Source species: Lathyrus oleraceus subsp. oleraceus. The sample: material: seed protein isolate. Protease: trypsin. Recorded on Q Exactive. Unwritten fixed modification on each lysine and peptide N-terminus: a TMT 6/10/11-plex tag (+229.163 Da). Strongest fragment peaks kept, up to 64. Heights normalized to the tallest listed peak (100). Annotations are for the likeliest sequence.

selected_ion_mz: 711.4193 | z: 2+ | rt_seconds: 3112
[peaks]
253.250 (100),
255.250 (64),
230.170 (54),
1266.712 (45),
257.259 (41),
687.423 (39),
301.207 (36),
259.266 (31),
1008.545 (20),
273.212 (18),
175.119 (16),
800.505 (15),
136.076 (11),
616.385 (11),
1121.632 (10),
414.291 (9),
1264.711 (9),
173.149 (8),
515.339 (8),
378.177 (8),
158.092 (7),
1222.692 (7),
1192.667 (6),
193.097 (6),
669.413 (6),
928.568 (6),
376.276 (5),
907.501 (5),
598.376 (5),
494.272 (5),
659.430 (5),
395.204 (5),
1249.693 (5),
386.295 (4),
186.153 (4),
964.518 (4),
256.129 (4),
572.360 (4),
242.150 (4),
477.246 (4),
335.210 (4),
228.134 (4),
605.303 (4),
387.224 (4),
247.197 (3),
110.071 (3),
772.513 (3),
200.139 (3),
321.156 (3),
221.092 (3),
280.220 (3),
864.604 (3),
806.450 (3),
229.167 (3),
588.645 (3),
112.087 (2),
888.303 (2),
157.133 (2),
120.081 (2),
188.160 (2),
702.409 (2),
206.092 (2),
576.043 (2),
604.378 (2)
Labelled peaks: y1 (175.119), y3 (395.204), y4 (494.272), y7 (806.450), y8 (907.501), y9 (1008.545), y10 (1121.632), b1 (301.207), b2 (414.291), b3 (515.339), b4 (616.385), b5 (687.423), b6 (800.505), b7 (928.568), y1-NH3 (158.092), y2-NH3 (321.156), y3-NH3 (378.177), y4-NH3 (477.246), y5-NH3 (605.303), b4-H2O (598.376), b5-H2O (669.413), a1 (273.212), a2 (386.295), a5 (659.430), a6 (772.513), p-H2O^2 (702.409), int(ITTA) (387.224), R-NH3 immonium (112.087), Y immonium (136.076), whole tag (230.170)
Likeliest peptide: AITTAIQVGYR (99%)
PTMs: only the fixed ones
Calculated mass: 1420.8241 Da
Share of listed intensity explained: 45%
Bond coverage: 9 of 10
Source protein: NADPH-dependent aldo-keto reductase (KIW84_076560, A0A9D4W070)
Location: 37-47
Precursor neutral mass: 1420.824 Da
Order taken from the database: G9-Y10